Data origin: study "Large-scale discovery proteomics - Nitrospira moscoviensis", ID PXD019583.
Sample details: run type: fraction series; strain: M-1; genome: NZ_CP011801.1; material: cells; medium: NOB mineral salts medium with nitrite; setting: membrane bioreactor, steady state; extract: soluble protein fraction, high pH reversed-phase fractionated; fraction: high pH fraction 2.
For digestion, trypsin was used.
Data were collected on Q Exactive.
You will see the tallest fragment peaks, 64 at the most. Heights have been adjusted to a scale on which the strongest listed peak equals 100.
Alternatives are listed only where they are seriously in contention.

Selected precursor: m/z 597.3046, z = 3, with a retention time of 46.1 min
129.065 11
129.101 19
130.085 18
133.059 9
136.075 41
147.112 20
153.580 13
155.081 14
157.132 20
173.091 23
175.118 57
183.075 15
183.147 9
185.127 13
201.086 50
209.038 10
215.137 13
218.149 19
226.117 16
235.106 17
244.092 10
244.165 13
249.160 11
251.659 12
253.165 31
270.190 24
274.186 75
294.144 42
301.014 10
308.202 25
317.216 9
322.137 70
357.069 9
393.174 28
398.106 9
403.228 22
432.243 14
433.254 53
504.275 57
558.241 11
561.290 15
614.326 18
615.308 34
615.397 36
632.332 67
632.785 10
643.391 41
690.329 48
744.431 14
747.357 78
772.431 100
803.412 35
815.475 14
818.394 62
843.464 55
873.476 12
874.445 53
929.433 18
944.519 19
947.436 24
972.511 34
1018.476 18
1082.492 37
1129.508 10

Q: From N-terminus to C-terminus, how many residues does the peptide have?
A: It has 15 residues.

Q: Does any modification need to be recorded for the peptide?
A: None.

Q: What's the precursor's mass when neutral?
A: From (m/z − 1.00728) × 3 we get 1788.892 Da.

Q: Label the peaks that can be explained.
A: {"b6": 772.431, "y6": 747.357, "y2": 274.186, "y5": 632.332, "y7": 818.394, "y1": 175.118, "y4": 504.275, "b7": 843.464, "b3": 433.254, "EA internal": 201.086, "Y immonium": 136.075, "b5": 643.391, "a5": 615.397, "b8": 972.511, "y5-NH3": 615.308, "b2-NH3": 253.165, "y8": 947.436, "b2": 270.190, "EA-CO internal": 173.091, "y3": 403.228, "a8": 944.519, "y8-H2O": 929.433, "y5-H2O": 614.326, "y9": 1018.476, "EA-H2O internal": 183.075, "a7": 815.475, "a6": 744.431, "y10-H2O": 1129.508, "DQ internal": 244.092}

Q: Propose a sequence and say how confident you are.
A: IRYPIEAEADQTEVR
Confidence: 99%